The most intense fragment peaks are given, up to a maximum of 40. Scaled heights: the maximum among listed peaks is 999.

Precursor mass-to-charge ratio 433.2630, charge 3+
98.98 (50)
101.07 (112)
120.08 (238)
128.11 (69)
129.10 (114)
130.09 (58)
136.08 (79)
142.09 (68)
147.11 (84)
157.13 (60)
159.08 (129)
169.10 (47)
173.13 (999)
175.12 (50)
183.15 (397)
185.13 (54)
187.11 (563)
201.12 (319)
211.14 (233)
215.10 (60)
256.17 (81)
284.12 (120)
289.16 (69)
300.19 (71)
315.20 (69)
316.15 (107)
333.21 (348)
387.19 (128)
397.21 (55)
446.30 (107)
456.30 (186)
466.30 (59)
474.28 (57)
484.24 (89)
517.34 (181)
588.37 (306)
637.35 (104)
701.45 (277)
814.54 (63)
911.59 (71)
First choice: TVDAPILAAIK(cm)K, 75%
Measured neutral mass: 1296.767 Da
Fragment assignments:
- a2, 173.13
- int(VD-CO), 187.11
- int(PI-CO), 183.15
- y2, 333.21
- b2, 201.12
- y5, 588.37
- y6, 701.45
- int(PI), 211.14
- y8++, 456.30
- y4, 517.34
- b4, 387.19
- int(DAP), 284.12
- y1-H2O, 129.10
- b3, 316.15
- y3, 446.30
- b5, 484.24
- y1, 147.11
- int(LAA), 256.17
- int(IK(cm)), 300.19
- y8, 911.59
- y2-H2O, 315.20
- y7, 814.54
- int(VD), 215.10
- int(LA-CO), 157.13
- int(PILAA), 466.30
- y1-NH3, 130.09
- int(DAPI), 397.21
- int(LA), 185.13
- int(AP), 169.10

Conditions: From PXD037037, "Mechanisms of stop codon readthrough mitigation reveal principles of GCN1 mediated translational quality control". Species in the dataset: Caenorhabditis elegans and Homo sapiens. Enzyme used for proteolysis: trypsin. For these measurements the instrument was Q Exactive HF and fragmentation was done by HCD.